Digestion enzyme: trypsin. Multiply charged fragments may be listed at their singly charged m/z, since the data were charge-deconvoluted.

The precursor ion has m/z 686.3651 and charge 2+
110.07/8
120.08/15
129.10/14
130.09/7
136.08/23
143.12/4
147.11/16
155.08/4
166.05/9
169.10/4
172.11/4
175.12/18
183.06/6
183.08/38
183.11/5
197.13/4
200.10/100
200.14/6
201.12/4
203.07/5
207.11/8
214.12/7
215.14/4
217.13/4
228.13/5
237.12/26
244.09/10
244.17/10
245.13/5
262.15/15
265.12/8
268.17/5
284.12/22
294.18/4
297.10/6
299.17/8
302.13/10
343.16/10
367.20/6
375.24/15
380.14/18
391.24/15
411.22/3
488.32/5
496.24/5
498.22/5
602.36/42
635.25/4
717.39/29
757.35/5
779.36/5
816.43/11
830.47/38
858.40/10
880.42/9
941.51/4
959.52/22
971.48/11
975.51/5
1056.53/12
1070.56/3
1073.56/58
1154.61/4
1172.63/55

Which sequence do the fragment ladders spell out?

Taking the precursor at m/z 686.3651 with its charge of 2+, we get a neutral mass of 1370.716 Da.

Beginning at water plus a proton (19.018), read the y ions from the C-terminus:
y1 175.12: +156.10 = R
y2 262.15: +87.03 = S
y3 375.24: +113.09 = L/I
y4 488.32: +113.08 = L/I
y5 602.36: +114.04 = N
y6 717.39: +115.03 = D
y7 830.47: +113.08 = L/I
y8 959.52: +129.05 = E
y9 1073.56: +114.04 = N
y10 1172.63: +99.07 = V
Final y -> MH+: 199.09 = a mass that would fit A + Q

b ladder, read from the N-terminal end, beginning with a proton (1.007):
b2 200.10: +199.09 = a mass that would fit A + Q
b3 299.17: +99.07 = V

The steps fix <gap 199.09>VNELDNLLSR, where a mass stands for residues that they leave open. Mass does not tell L from I, so L stands for either.

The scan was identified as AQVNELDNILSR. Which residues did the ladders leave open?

The gap of 199.09 is AQ, calculated 199.096.
The peptide's calculated mass is 1370.715 Da.

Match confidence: firm
Assigned peaks:
| m/z | ion |
|---|---|
| 172.11 | a2 |
| 175.12 | y1 |
| 183.08 | b2-NH3 |
| 183.11 | internal LS-H2O |
| 200.10 | b2 |
| 200.14 | internal QV-CO |
| 201.12 | internal LS |
| 214.12 | internal VN |
| 228.13 | internal QV |
| 244.09 | internal NE |
| 245.13 | y2-NH3 |
| 262.15 | y2 |
| 299.17 | b3 |
| 343.16 | internal VNE |
| 375.24 | y3 |
| 488.32 | y4 |
| 602.36 | y5 |
| 717.39 | y6 |
| 830.47 | y7 |
| 941.51 | y8-H2O |
| 959.52 | y8 |
| 1056.53 | y9-NH3 |
| 1073.56 | y9 |
| 1154.61 | y10-H2O |
| 1172.63 | y10 |